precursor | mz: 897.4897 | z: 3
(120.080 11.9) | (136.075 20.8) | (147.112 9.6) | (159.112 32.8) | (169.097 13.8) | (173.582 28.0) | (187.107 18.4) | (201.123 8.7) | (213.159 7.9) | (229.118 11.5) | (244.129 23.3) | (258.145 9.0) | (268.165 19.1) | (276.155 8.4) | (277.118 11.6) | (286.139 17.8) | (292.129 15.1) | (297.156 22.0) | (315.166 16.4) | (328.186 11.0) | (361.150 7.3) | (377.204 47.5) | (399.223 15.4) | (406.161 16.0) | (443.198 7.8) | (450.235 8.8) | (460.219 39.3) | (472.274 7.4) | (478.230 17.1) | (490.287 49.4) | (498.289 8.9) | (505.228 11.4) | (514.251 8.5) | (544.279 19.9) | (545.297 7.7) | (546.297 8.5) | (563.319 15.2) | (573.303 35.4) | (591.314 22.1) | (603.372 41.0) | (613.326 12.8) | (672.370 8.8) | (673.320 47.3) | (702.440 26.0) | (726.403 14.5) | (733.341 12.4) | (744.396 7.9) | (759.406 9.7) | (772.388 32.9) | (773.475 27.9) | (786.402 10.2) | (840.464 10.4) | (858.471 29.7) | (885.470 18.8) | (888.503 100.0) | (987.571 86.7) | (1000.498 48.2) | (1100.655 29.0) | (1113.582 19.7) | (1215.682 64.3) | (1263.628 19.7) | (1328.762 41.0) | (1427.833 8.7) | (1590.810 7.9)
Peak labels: 147.11 y1 +K, 276.16 y2 +E, 377.20 y3 +T, 490.29 y4 +L, 603.37 y5 +I, 702.44 y6 +V, 773.48 y7 +A, 888.50 y8 +D, 987.57 y9 +V, 1100.66 y10 +L, 1215.68 y11 +D, 1328.76 y12 +L, 1427.83 y13 +V, 187.11 b2 +SV, 244.13 b3 +G, 315.17 b4 +A, 478.23 b5 +Y, 591.31 b6 +L, 759.41 b8 +PA, 858.47 b9 +V, 1263.63 b12 +FEE, 1590.81 b15 +VLD, 258.15 y2-H2O, 472.27 y4-H2O, 169.10 b2-H2O, 297.16 b4-H2O, 460.22 b5-H2O, 573.30 b6-H2O, 840.46 b9-H2O, 159.11 a2, 450.24 a5, 563.32 a6, 201.12 EV-CO internal, 213.16 VL internal, 229.12 EV internal, 268.17 PAV internal, 277.12 FE internal, 286.14 VDA internal, 292.13 GAY internal, 328.19 VLD internal, 399.22 LVDA internal, 406.16 FEE internal, 505.23 VFEE internal, 544.28 PAVFE internal, 673.32 PAVFEE internal, 120.08 immonium F, 136.08 immonium Y
Candidates: {"SVGAYLPAVFEEVLDLVDAVILTEK": 0.99}
Molecular formula: C125H200N26O39
Calculated mass: 2689.4466 Da
Mass error: +0.2 ppm
Explained intensity: 81%
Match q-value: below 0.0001
From protein: Major vault protein (Mvp, Q9EQK5)
Protein positions: 200-224
Organism: Mus musculus
Observed mass: 2689.447 Da
Order taken from the database: S1-V2, P7-A8, F10-E12

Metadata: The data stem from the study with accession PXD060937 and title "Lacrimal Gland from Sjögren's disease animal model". Biological source: Mus musculus. Sample conditions: material: lacrimal gland; strain: NOR/LtJ (NOD-derived); health: Sjögren's disease model (dry eye); time: 38 weeks of age; extract: urea lysate, S-Trap tryptic digest. Enzyme used for proteolysis: trypsin. The spectra come from Orbitrap Fusion ETD, and fragmentation was by HCD.